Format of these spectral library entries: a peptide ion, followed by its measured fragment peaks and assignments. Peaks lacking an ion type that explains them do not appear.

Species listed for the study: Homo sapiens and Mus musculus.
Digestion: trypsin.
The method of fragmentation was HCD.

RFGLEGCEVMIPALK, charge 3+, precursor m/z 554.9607
1) 120.0806, 424 F immonium
2) 129.1021, 248 y1-H2O
3) 130.0857, 96 y1-NH3
4) 141.1024, 63 int PA-CO
5) 147.1126, 165 y1
6) 161.0379, 47 int GC
7) 169.0969, 204 int PA
8) 185.1290, 54 int AL
9) 203.1223, 57 int VM-CO
10) 215.1394, 69 int LE-CO
11) 217.1367, 134 int MI-CO
12) 231.1160, 66 int VM
13) 243.1349, 47 int LE
14) 245.1309, 61 int MI
15) 260.1962, 138 y2
16) 282.1812, 202 int IPA
17) 290.0814, 51 int EGC
18) 361.1970, 52 b3
19) 382.1864, 67 b7²⁺
20) 428.2861, 1000 y4
21) 446.2887, 46 a4
22) 474.2804, 237 b4
23) 541.3710, 287 y5
24) 603.3242, 214 b5
25) 660.3466, 298 b6
26) 672.4120, 464 y6
27) 735.3581, 134 a7
28) 763.3534, 298 b7
29) 771.4804, 175 y7
30) 864.4003, 269 a8
31) 892.3972, 824 b8
32) 900.5229, 56 y8
33) 963.4725, 69 a9
34) 991.4688, 167 b9
35) 1122.5015, 100 b10
Estimated confidence: 0.99